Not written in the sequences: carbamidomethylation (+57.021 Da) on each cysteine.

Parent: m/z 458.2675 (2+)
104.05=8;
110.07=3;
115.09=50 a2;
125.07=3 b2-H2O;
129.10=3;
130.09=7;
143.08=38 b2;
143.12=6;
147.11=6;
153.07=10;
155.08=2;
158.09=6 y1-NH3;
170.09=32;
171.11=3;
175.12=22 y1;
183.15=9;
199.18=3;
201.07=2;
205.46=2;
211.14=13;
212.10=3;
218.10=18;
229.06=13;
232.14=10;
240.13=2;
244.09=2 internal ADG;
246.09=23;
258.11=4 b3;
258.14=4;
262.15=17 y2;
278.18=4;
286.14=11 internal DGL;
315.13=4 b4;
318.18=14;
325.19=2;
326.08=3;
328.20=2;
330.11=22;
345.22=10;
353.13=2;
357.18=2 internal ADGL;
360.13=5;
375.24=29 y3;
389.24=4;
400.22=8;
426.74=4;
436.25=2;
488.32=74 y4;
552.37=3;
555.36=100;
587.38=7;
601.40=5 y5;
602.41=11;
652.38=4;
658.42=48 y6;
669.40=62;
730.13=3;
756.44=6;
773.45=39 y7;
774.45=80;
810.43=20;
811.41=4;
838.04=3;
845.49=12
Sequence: AADGLLLSR, 99%
Molecular formula: C39H70N12O13 | Backbone bonds with an ion: 7 of 8 | Source protein: Pyruvate kinase (Pykl2, Q9VQH0) | Order not fixed by the main ion series: none

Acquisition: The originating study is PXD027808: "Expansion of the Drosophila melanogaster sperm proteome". The sample comes from Drosophila melanogaster. Sample conditions: strain: w1118; material: sperm from seminal vesicles; time: 7 days old; medium: cornmeal medium. The sample was digested using trypsin. Spectrometer: Q Exactive.